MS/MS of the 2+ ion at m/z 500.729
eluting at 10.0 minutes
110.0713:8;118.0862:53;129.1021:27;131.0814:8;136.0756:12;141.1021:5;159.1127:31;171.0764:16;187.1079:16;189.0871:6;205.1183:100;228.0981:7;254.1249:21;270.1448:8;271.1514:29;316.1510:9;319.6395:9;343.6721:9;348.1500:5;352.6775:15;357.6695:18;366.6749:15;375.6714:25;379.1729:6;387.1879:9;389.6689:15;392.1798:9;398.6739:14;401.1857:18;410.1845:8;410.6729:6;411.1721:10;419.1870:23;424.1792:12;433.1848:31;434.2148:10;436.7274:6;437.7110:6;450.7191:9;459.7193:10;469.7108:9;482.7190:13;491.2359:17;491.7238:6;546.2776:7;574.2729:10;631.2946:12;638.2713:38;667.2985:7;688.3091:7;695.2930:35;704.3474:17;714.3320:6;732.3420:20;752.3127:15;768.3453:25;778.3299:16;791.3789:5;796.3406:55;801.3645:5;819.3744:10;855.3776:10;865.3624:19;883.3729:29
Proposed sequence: NRYGM[Oxidation]GTSV (confidence 99%)
PTMs: oxidation on M5; Calculated monoisotopic mass: 999.4444 Da; Protein: Pyruvate dehydrogenase E1 component subunit alpha, somatic form, mitochondrial (PDHA1, P08559); Protein positions: 225-233; Order not shown by the fragments: N1-R2
Interpreted peaks: {"y1": 118.0862, "imm(Y)": 136.0756, "int(TS-H2O)": 171.0764, "y2-H2O": 187.1079, "int(TS)": 189.0871, "y2": 205.1183, "b2-NH3": 254.1249, "b2": 271.1514, "b5^2": 319.6395, "b6^2": 348.1500, "b7-H2O^2": 389.6689, "b7^2": 398.6739, "b8-H2O^2": 433.1848, "b3": 434.2148, "b4": 491.2359, "parent-H2O^2": 491.7238, "b5-CH4SO": 574.2729, "b6-CH4SO": 631.2946, "b5": 638.2713, "a6": 667.2985, "b6": 695.2930, "b7-CH4SO": 732.3420, "a7": 768.3453, "b7-H2O": 778.3299, "b7": 796.3406, "b8-CH4SO": 819.3744, "a8": 855.3776, "b8-H2O": 865.3624, "b8": 883.3729}

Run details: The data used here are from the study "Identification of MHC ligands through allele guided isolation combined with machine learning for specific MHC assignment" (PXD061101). organism=Homo sapiens. Sample details: strain: LP-1; material: cell line MHC class I immunopeptides; extract: 35% acetonitrile C18 elution. Protease digestion: not performed. MS/MS on Q Exactive, fragmentation by HCD.